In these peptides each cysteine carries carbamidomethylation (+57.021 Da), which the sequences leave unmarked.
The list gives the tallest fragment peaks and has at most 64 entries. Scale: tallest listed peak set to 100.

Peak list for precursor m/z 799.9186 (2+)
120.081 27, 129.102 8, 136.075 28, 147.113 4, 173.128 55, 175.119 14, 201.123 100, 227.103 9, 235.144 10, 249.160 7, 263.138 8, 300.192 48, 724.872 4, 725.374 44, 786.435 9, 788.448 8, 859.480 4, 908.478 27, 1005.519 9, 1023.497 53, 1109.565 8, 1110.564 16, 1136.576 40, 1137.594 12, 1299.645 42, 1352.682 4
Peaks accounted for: 201.123 is b2+, 173.128 is a2+, 1023.497 is y9+, 300.192 is b3+, 1299.645 is y11+, 1136.576 is y10+, 136.075 is imm Y, 120.081 is imm F, 908.478 is y8+, 235.144 is internal VY-CO, 263.138 is internal VY, 129.102 is y1-H2O+, 147.113 is y1+
Peptide call: SLVYLDGTELDFVK 0.90
Mods: none
Theoretical neutral mass: 1597.8239 Da
Error: -0.8 ppm
Backbone bonds with an ion: 6 of 13
Source protein: Iron-binding protein IscA (iscA, Q88PK6)
Protein positions: 68-81
Protein's organism: Pseudomonas putida

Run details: This one is from Pseudomonas putida KT2440. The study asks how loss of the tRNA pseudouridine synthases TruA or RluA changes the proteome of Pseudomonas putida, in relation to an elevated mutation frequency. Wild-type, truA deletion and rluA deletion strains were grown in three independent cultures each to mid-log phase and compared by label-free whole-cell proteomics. Sample details: strain: PaW85 (KT2440 isogenic); material: whole cells; genotype: rluA deletion; medium: M9 glucose + casamino acids; time: mid-log phase. Enzymatic digestion was performed using trypsin. The data come from LTQ Orbitrap XL.